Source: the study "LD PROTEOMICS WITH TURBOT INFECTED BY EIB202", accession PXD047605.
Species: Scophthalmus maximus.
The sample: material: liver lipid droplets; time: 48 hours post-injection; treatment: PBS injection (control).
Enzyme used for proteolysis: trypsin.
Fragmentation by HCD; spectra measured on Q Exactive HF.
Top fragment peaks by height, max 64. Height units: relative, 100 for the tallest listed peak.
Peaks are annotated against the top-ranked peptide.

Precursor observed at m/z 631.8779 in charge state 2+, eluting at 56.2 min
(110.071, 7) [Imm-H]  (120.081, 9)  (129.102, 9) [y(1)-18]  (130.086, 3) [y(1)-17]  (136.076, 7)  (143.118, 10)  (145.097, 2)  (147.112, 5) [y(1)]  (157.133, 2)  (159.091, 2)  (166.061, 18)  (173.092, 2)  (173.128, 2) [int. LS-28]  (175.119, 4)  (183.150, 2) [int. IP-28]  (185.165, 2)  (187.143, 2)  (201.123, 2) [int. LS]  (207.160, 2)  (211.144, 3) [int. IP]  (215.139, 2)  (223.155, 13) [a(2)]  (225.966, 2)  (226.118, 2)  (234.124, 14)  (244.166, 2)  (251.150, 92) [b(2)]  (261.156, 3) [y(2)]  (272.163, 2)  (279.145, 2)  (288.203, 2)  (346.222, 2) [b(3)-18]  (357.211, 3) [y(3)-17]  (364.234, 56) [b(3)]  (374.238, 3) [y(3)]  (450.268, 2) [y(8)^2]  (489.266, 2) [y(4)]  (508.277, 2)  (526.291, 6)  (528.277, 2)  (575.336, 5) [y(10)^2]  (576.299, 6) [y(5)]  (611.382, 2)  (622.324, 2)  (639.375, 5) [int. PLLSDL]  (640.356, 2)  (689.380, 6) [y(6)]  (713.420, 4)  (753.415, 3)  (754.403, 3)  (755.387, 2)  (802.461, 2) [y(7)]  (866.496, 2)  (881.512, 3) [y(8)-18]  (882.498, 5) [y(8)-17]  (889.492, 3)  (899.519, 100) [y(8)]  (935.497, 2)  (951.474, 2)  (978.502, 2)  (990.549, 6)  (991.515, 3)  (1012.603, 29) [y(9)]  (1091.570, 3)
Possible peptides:
1. IHIPLLSDLNK: 0.99
Calculated monoisotopic mass: 1261.7394 Da | Error: +1.4 ppm | Measured neutral mass: 1261.741 Da | Residues the ladder does not order: none